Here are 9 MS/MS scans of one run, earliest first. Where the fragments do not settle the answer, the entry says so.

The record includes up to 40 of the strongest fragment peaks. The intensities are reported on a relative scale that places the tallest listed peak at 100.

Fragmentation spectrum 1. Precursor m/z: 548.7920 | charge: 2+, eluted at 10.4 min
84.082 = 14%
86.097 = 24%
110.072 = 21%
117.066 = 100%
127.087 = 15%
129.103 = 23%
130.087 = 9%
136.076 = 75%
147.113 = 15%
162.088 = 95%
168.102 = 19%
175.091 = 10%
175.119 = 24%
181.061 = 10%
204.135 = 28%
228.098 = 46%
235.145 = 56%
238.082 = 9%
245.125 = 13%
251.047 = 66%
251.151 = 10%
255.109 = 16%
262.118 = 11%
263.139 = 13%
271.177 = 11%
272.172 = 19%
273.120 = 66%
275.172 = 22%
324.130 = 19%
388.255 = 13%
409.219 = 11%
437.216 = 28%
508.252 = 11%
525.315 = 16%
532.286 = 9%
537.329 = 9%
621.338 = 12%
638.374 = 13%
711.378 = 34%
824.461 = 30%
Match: (cam)-SQIADHLAGK
Est. probability: 0.75
Could also be: none
Identified fragments:
84.082 Imm-K-NH3
86.097 Imm-L/I
110.072 Imm-H
117.066 a1
129.103 y1-H2O
130.087 y1-NH3
147.113 y1
204.135 y2
245.125 a2
255.109 b2-H2O
273.120 b2
275.172 y3
324.130 int. ADH
388.255 y4
437.216 int. IADH
525.315 y5
711.378 y7
824.461 y8

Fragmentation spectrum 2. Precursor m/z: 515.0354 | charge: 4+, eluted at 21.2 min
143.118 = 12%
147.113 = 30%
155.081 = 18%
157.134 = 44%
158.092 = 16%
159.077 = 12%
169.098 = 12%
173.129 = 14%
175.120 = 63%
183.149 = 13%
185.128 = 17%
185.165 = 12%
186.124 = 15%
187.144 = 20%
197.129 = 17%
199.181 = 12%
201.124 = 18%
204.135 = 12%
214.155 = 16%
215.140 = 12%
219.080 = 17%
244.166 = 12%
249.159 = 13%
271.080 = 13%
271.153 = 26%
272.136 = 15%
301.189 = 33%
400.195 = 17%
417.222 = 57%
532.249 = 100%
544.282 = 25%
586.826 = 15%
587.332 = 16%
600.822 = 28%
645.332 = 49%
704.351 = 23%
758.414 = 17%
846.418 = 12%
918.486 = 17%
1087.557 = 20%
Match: AIYK(cam)RPEDGIVLIDQNR
Est. probability: 0.20
Could also be: (cam)-AIYKRPEDGIVLIDQNR [0.05]; AIYKRPED(cam)GIVLIDQNR [0.05]; AIYKRPE(cam)DGIVLIDQNR [0.05]
Too few site-determining ions to place the modification firmly.
Identified fragments, assuming the first:
157.134 a2
158.092 y1-NH3
175.120 y1
185.128 b2
271.153 y2-H2O
272.136 y2-NH3
400.195 y3-NH3
417.222 y3
532.249 y4
544.282 b9^2+
600.822 b10^2+
645.332 y5
758.414 y6
1087.557 b9

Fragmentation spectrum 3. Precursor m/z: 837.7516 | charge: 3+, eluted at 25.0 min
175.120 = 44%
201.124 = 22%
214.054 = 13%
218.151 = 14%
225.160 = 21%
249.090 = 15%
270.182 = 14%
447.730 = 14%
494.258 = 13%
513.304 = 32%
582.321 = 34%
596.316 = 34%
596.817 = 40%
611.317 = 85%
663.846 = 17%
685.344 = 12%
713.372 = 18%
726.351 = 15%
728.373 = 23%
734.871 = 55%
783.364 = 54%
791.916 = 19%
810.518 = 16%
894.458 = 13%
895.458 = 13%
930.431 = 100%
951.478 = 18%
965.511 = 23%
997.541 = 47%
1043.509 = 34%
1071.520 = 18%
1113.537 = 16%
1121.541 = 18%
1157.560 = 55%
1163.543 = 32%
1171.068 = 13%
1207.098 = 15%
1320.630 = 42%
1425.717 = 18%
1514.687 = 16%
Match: VAVTGGIRQDH(cam)YNIFGDATTYR
Est. probability: 0.90
Could also be: none
Identified fragments:
175.120 y1
201.124 int. VT
270.182 b3
596.316 b11^2+
596.817 b11^2+ M+1
611.317 y5
726.351 y6
734.871 b13^2+
783.364 y7
930.431 y8
997.541 b10
1043.509 y9
1121.541 y19^2+
1157.560 y10
1171.068 y20^2+
1320.630 y11
1514.687 y12

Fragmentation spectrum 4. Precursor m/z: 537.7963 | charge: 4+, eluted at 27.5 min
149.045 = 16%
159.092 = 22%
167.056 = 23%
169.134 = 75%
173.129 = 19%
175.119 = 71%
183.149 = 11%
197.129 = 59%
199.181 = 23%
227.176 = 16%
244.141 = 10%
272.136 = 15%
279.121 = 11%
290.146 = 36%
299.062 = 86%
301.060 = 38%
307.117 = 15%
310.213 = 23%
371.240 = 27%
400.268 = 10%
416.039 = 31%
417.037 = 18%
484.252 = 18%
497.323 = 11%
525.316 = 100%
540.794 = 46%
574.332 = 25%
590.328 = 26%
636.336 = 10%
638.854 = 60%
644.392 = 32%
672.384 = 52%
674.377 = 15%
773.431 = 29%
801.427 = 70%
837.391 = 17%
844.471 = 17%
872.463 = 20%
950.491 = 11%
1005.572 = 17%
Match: RLTPGFEAPVLLAYSSRN(deam)R
Est. probability: 0.98
Could also be: none
Identified fragments:
169.134 int. PV-CO
175.119 y1
197.129 int. PV
199.181 int. LL-CO
227.176 int. LL
244.141 int. SR
272.136 y2-H2O
290.146 y2
310.213 int. PVL
371.240 b3
484.252 y8^2+
497.323 a5
525.316 b5
540.794 y9^2+
590.328 y10^2+
638.854 y11^2+
644.392 a6
672.384 b6
674.377 y12^2+
773.431 a7
801.427 b7
837.391 y7-NH3
844.471 a8
872.463 b8

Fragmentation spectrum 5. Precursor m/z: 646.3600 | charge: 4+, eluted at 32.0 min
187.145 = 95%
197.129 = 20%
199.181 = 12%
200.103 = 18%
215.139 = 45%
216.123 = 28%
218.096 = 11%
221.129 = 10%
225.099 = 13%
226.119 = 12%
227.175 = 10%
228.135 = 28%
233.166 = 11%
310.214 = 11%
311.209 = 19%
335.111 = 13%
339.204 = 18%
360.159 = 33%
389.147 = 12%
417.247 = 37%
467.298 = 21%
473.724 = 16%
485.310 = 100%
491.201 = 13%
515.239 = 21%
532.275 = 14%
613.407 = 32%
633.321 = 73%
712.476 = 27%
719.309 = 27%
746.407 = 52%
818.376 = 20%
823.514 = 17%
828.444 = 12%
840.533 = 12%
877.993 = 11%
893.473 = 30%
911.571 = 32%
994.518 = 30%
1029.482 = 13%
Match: LTINMVDRVLFD(-h2o)SGQAQVKPAGLK
Est. probability: 0.15
Could also be: LTINMVD(-h2o)RVLFDSGQAQVKPAGLK [0.15]
Too few site-determining ions to place the modification firmly.
Identified fragments, assuming the first:
187.145 a2
197.129 b2-H2O
215.139 b2
226.119 int. PAG
310.214 b3-H2O
339.204 int. PAGL
389.147 int. FD(-h2o)SG
485.310 y5
613.407 y6
712.476 y7
823.514 y8-NH3
840.533 y8
911.571 y9

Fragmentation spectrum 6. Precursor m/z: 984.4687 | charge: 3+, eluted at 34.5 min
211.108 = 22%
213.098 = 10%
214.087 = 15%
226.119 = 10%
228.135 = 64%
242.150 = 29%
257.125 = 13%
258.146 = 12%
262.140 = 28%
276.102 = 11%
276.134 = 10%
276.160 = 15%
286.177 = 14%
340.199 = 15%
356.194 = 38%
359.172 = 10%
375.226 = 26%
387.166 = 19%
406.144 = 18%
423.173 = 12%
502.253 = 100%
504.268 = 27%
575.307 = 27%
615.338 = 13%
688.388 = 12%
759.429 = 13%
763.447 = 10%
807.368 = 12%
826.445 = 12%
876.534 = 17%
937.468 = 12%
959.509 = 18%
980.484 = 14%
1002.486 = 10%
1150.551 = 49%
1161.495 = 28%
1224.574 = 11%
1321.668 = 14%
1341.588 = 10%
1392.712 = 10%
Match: VQQFM(ox)PAEEGSERLQEDAEALAELDK selected as M+2
Est. probability: 0.90
Could also be: none
Identified fragments:
211.108 b2-NH3
228.135 b2
242.150 int. LQ
257.125 int. QQ
262.140 y2
276.134 int. QF
356.194 b3
375.226 y3
423.173 int. QFM(ox)
504.268 y4
575.307 y5
688.388 y6
759.429 y7
937.468 y17^2+
959.509 y9
1150.551 y21^2+

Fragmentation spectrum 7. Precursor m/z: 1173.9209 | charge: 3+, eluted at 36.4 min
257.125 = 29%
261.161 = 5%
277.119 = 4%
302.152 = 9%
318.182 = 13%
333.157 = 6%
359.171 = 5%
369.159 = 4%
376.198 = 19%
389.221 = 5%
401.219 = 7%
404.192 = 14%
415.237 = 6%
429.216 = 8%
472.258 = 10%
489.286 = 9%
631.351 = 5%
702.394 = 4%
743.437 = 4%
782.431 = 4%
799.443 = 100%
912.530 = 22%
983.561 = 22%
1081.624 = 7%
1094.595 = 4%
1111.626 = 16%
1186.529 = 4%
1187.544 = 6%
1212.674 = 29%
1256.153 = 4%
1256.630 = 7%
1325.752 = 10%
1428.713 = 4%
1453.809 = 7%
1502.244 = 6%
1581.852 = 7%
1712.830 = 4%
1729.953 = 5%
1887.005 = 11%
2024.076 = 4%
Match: AQGFIFENTPEFN(deam)HGTFGAQITQALPANTQLR
Est. probability: 0.75
Could also be: AQGFIFEN(deam)TPEFNHGTFGAQITQALPANTQLR [0.10]
Too few site-determining ions to place the modification firmly.
Identified fragments, assuming the first:
257.125 b3
261.161 int. FI
277.119 int. FE
318.182 int. GFI
333.157 int. QGF
376.198 a4
404.192 b4
631.351 y5
702.394 y6
782.431 y7-NH3
799.443 y7
912.530 y8
983.561 y9
1094.595 y10-NH3
1111.626 y10
1212.674 y11
1256.630 y23^2+
1325.752 y12
1428.713 y26^2+
1453.809 y13
1502.244 b28^2+
1581.852 y15
1887.005 y18
2024.076 y19

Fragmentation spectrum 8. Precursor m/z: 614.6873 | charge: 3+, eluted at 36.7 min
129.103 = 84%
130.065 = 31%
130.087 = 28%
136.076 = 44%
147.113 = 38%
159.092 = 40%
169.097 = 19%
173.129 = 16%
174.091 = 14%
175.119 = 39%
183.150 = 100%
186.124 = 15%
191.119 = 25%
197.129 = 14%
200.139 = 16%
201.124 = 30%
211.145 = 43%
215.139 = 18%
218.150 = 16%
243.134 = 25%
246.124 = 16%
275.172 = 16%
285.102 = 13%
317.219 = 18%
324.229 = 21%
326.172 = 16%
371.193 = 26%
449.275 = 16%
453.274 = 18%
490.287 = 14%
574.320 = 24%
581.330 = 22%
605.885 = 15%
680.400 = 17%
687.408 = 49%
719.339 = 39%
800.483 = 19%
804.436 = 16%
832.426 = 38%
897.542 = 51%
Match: ISSMK(cam)DLLPILEQVAK
Est. probability: 0.30
Could also be: (cam)-ISSMKDLLPILEQVAK [0.30]; ISSMKD(cam)LLPILEQVAK [0.10]; ISSM(cam)KDLLPILEQVAK [0.05]
Too few site-determining ions to place the modification firmly.
Identified fragments, assuming the first:
129.103 y1-H2O
130.087 y1-NH3
147.113 y1
173.129 a2
200.139 y2-H2O
201.124 b2
218.150 y2
317.219 y3
324.229 int. LLP
371.193 int. LEQ
449.275 y8^2+
453.274 int. PILE
574.320 y5
581.330 int. PILEQ
680.400 int. PILEQV
687.408 y6
719.339 b6
800.483 y7
804.436 b14-NH3^2+
832.426 b7
897.542 y8

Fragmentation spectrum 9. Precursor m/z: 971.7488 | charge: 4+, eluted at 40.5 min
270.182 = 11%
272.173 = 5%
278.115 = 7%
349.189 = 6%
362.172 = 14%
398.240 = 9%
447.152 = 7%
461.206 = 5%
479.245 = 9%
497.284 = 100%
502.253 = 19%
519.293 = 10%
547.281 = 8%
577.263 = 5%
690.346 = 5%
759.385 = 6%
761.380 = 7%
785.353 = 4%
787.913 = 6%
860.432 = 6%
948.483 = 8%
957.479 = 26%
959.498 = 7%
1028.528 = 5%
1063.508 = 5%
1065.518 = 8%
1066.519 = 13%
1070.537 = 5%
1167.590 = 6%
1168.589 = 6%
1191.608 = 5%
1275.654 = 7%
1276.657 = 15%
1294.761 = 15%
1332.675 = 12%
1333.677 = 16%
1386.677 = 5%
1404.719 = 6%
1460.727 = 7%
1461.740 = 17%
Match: GYGVTAGILNVADVTYNSLAVRFDPFNAPTFDPGAPR selected as M+1
Est. probability: 0.80
Could also be: none
Identified fragments:
272.173 y2
278.115 b3
398.240 int. GILN
461.206 int. PTFD
479.245 y9^2+
497.284 y5
759.385 y7
860.432 y8
957.479 y9
1028.528 y10
1191.608 b23^2+
1386.677 y13
1460.727 y27-NH3^2+

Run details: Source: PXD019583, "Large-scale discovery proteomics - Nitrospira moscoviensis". The biological source of the sample is Nitrospira moscoviensis. Sample conditions: strain: M-1; genome: NZ_CP011801.1; material: cells; medium: NOB mineral salts medium with nitrite; setting: membrane bioreactor, steady state; extract: membrane protein fraction (DDM solubilised). Proteins were cut into peptides with trypsin. The peptides were measured on Q Exactive.